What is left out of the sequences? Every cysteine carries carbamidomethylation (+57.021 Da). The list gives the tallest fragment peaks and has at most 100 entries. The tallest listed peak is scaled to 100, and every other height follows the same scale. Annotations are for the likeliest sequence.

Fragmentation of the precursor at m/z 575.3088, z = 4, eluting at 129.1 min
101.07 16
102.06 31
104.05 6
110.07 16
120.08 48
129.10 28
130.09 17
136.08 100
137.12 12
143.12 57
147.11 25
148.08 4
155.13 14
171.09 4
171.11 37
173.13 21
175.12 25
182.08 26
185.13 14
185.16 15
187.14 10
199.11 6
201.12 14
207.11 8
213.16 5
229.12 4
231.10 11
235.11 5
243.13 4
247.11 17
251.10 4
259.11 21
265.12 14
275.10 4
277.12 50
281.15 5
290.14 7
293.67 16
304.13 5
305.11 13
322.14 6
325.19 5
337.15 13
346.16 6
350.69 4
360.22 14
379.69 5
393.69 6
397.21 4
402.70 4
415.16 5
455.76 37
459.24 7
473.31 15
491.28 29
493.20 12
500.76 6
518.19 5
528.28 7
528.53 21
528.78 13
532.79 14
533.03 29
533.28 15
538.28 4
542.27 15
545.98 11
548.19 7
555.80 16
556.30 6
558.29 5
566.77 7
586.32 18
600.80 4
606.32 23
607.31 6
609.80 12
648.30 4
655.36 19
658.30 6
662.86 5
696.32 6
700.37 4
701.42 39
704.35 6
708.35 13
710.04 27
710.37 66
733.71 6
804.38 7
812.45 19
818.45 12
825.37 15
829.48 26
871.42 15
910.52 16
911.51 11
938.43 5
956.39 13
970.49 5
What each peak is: y1 175.12, y2 290.14, y5 586.32, y5 2+ 293.67, y6 700.37, y6 2+ 350.69, y8 910.52, y8 2+ 455.76, y9 2+ 491.28, y10 2+ 555.80, y11 2+ 606.32, y12 2+ 662.86, y15 2+ 818.45, y15 3+ 545.98, y19 3+ 710.04, y20 3+ 733.71, b2 171.11, b4 397.21, a2 143.12, int. PLN 325.19, int. PEEH 493.20, E immonium 102.06, H immonium 110.07, y19 3+ M+1 710.37
Proposed sequence: VAPEEHPTLLTEAPLNPKAN[+0.9840]R
Probability correct: 0.99
Mods: deamidation on N20; Calculated monoisotopic mass: 2297.2016 Da; Error: +2.0 ppm; Explained intensity: 32%

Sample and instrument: Species: Homo sapiens. FFPE prostatectomy tissue protein extracts, spiked with a super-SILAC standard, FASP digestion, strong anion exchange (SAX) fractionation into six fractions, LC-MS/MS on a Q Exactive. Recorded for this sample: material: FFPE prostate tissue; method: super-SILAC spike-in, SAX fractionation, Q Exactive. Enzyme used for proteolysis: trypsin. Fragmentation method: HCD.